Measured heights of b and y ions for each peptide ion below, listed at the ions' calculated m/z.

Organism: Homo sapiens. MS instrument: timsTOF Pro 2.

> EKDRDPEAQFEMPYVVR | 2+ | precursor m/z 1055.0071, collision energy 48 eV
633.372 1.00 y5
644.300 0.47 b5
764.412 0.42 y6
870.395 0.40 b7
941.432 0.75 b8
1239.619 0.42 y10

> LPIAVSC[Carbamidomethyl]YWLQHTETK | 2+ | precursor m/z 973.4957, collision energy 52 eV
395.265 0.80 b4
494.334 1.00 b5
743.368 0.97 y6
1090.539 0.68 b9
1452.658 0.74 y11

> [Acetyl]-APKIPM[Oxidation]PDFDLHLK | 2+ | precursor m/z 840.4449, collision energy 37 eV
397.256 1.00 y3
452.287 0.35 b4
510.340 0.72 y4
549.340 0.45 b5
625.367 0.45 y5
696.375 0.96 b6
772.435 0.61 y6
887.462 0.25 y7
908.455 0.35 b8
984.515 0.90 y8
1055.523 0.20 b9
1170.550 0.38 b10
1283.634 0.18 b11
1420.693 0.40 b12

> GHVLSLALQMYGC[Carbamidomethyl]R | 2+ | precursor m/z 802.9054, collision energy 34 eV
294.156 0.91 b3
392.171 0.47 y3
494.272 0.90 b5
607.356 0.69 b6
678.393 0.84 b7
791.477 0.49 b8
814.333 0.65 y6
919.536 0.31 b9
927.418 1.00 y7
998.455 0.15 y8
1198.571 0.64 y10
1311.655 0.45 y11
1410.723 0.45 y12

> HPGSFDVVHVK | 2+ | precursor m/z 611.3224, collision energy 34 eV
235.119 0.42 b2
246.181 0.19 y2
292.140 0.21 b3
379.172 0.13 b4
383.240 0.80 y3
482.309 0.23 y4
526.241 0.24 b5
581.377 0.64 y5
641.268 0.45 b6
696.404 0.29 y6
740.336 0.39 b7
839.405 1.00 b8
843.472 0.34 y7
930.504 0.17 y8
976.464 0.19 b9
987.526 0.69 y9
1075.532 0.11 b10
1084.579 0.47 y10

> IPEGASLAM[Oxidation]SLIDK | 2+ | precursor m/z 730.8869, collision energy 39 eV
468.245 1.00 b5
555.277 0.46 b6
668.361 0.44 b7
722.375 0.61 y6
793.412 0.54 y7
993.529 0.87 y9
1250.630 0.50 y12

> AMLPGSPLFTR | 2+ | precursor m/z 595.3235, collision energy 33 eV
413.222 0.59 b4
423.235 0.34 y3
536.319 0.26 y4
633.372 0.35 y5
720.404 0.73 y6
777.425 0.42 y7
874.478 1.00 y8

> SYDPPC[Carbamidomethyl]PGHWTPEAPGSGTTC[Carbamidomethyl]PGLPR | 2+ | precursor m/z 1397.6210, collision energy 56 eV
366.130 1.00 b3
699.361 0.22 y6
958.477 0.22 y9
1496.716 0.43 y15
1524.621 0.30 b13

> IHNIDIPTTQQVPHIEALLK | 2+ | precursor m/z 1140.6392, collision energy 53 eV
251.150 1.00 b2
365.193 0.67 b3
478.277 0.63 b4
573.361 0.82 y5
593.304 0.47 b5
686.445 0.44 y6
706.388 0.76 b6
904.489 0.73 b8
920.556 0.47 y8
1019.625 0.58 y9
1133.595 0.89 b10
1147.683 0.07 y10

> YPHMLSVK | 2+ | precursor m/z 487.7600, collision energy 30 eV
333.213 0.45 y3
398.182 1.00 b3
446.297 0.63 y4
529.223 0.45 b4
577.338 0.38 y5
714.397 0.58 y6
729.339 0.25 b6
811.449 0.87 y7